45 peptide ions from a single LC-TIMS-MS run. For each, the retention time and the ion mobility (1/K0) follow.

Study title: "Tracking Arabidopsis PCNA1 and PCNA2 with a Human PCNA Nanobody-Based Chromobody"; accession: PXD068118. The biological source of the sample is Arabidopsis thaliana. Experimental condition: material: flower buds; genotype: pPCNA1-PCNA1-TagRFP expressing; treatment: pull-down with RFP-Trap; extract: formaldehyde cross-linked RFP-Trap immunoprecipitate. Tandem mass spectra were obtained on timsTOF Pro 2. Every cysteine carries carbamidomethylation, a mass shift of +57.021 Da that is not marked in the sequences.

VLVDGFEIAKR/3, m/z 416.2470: 41.5 min, 1/K0 0.766
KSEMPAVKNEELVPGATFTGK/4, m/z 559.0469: 38.5 min, 1/K0 0.853
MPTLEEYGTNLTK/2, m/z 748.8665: 45.2 min, 1/K0 0.998
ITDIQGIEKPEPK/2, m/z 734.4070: 22.7 min, 1/K0 1.060
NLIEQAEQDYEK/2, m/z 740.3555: 39.8 min, 1/K0 0.997
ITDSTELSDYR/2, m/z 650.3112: 21.8 min, 1/K0 0.925
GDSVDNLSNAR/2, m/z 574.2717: 14.7 min, 1/K0 0.861
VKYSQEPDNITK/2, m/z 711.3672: 13.6 min, 1/K0 0.966
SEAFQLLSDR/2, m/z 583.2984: 45.1 min, 1/K0 0.883
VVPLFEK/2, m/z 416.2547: 38.6 min, 1/K0 0.814
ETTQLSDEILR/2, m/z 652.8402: 38.2 min, 1/K0 0.934
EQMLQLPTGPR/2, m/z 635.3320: 43.9 min, 1/K0 0.901
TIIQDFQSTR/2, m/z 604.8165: 35.7 min, 1/K0 0.890
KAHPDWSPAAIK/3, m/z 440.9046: 20.1 min, 1/K0 0.810
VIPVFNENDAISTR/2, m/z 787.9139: 48.5 min, 1/K0 1.025
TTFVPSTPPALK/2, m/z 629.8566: 43.4 min, 1/K0 0.924
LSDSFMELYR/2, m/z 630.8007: 54.2 min, 1/K0 0.910
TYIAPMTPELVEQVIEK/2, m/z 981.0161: 73.6 min, 1/K0 1.169
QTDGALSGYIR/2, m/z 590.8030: 30.8 min, 1/K0 0.891
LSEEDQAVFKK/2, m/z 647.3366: 17.4 min, 1/K0 0.951
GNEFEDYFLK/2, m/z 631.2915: 57.4 min, 1/K0 0.911
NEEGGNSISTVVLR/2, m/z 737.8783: 36.3 min, 1/K0 0.973
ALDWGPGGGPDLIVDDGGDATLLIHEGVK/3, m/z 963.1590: 72.1 min, 1/K0 1.094
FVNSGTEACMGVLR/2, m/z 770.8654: 37.6 min, 1/K0 0.994
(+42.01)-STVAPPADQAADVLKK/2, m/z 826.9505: 38.8 min, 1/K0 1.069
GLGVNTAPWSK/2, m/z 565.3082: 37.2 min, 1/K0 0.875
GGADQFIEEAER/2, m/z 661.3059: 34.0 min, 1/K0 0.892
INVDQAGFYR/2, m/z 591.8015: 32.0 min, 1/K0 0.883
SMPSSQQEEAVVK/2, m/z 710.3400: 17.4 min, 1/K0 0.956
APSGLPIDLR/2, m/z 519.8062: 47.2 min, 1/K0 0.851
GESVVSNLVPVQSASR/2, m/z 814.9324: 45.0 min, 1/K0 1.031
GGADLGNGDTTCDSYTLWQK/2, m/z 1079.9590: 43.8 min, 1/K0 1.166
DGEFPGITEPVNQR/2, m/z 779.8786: 40.4 min, 1/K0 1.000
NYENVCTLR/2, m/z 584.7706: 19.8 min, 1/K0 0.879
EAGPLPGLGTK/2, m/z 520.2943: 32.4 min, 1/K0 0.830
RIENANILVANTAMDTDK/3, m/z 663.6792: 39.1 min, 1/K0 0.937
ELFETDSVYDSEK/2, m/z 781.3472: 37.5 min, 1/K0 1.009
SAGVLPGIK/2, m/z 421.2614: 31.8 min, 1/K0 0.772
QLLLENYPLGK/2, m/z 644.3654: 54.2 min, 1/K0 0.947
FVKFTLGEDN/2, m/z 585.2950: 44.9 min, 1/K0 0.873
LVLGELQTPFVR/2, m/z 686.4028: 67.5 min, 1/K0 0.963
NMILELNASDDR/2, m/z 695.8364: 45.4 min, 1/K0 0.968
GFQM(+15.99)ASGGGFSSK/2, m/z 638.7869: 17.1 min, 1/K0 0.908
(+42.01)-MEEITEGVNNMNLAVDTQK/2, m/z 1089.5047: 70.2 min, 1/K0 1.221
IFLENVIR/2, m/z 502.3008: 56.1 min, 1/K0 0.857